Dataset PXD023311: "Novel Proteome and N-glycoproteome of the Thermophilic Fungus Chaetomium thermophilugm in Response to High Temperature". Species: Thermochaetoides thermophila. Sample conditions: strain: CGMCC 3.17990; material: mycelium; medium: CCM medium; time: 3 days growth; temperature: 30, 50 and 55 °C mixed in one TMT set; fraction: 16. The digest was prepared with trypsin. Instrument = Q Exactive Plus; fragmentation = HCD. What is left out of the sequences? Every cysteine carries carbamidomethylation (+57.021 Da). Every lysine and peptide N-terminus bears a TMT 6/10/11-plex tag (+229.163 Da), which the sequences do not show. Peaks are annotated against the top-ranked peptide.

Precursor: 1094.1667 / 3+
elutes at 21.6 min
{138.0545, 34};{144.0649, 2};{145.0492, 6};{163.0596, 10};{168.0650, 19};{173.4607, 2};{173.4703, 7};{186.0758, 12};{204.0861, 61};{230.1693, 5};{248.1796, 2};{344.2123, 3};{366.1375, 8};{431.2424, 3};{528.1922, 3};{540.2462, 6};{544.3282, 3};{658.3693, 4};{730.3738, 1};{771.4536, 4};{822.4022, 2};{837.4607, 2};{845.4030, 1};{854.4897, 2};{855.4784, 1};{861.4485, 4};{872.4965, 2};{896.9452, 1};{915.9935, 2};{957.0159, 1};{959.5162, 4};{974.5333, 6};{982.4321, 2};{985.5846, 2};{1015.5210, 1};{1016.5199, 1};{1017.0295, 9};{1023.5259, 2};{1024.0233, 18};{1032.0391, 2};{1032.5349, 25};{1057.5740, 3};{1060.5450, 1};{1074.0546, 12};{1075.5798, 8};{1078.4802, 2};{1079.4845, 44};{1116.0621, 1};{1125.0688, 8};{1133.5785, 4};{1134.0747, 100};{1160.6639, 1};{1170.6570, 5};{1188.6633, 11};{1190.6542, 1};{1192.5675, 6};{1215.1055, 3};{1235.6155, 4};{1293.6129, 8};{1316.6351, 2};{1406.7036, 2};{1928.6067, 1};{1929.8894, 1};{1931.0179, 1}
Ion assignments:
oxonium HexNAc fragment	138.0545
oxonium HexNAc fragment	144.0649
oxonium HexNAc-2H2O	168.0650
oxonium HexNAc-H2O	186.0758
oxonium HexNAc	204.0861
intact tag	230.1693
b1	344.2123
oxonium HexHexNAc	366.1375
b2	431.2424
oxonium Hex2HexNAc	528.1922
y7 2+	540.2462
b3	544.3282
b4	658.3693
internal PCKD	730.3738
b5	771.4536
y5	822.4022
internal PCKDD	845.4030
b6-H2O	854.4897
b6-NH3	855.4784
b6	872.4965
y6	982.4321
b7	985.5846
Y0 2+	1032.5349
y7	1079.4845
Y1 2+	1134.0747
y8	1192.5675
Y2 2+	1235.6155
y9	1293.6129
Y3 2+	1316.6351
y10	1406.7036
Peptide call: NSLN(HexNAc2Hex5)ITLPCKDDSE
How sure: 90%
Other contenders: none
Mods: an N-glycan of composition HexNAc2Hex5 on N4
Theoretical neutral mass: 3279.4839 Da
Precursor mass error: -1.7 ppm
Intensity explained: 72%
Bonds covered: 9 of 13
Protein match: Uncharacterized protein (CTHT_0003710, G0RZP6)
Protein's organism: Chaetomium thermophilum
Precursor neutral mass: 3279.478 Da
Order not fixed by the main ion series: K10-E14